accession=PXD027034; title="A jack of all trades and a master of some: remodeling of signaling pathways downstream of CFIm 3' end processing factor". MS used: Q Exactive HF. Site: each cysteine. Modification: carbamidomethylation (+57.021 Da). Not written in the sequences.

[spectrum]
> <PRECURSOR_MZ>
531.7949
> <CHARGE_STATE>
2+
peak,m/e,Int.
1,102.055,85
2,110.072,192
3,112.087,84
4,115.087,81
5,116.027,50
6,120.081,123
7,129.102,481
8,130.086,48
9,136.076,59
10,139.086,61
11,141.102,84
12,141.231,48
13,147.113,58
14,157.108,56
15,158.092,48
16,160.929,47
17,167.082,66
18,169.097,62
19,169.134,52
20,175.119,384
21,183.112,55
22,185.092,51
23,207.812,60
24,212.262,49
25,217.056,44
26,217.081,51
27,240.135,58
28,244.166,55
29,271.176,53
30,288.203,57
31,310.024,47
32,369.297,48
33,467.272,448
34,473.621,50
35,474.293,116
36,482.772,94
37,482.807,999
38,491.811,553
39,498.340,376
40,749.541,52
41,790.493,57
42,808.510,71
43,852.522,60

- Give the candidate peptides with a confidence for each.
  RVQT(ph)PLLR 99%

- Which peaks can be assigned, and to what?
  * 175.12 = y_1
* 288.20 = y_2
* 498.34 = y_4
* 157.11 = y_1-H2O
* 158.09 = y_1-NH3
* 271.18 = y_2-NH3
* 808.51 = y_7-H3PO4
* 467.27 = b_4-H3PO4
* 790.49 = b_7-H3PO4
* 482.81 = precursor-H3PO4 2+
* 112.09 = Imm-R-NH3

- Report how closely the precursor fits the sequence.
  Expected m/z 531.7946; deviation +0.5 ppm.

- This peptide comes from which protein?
  Septin-9 (SEPTIN9, Q9UHD8), residues 46 to 53.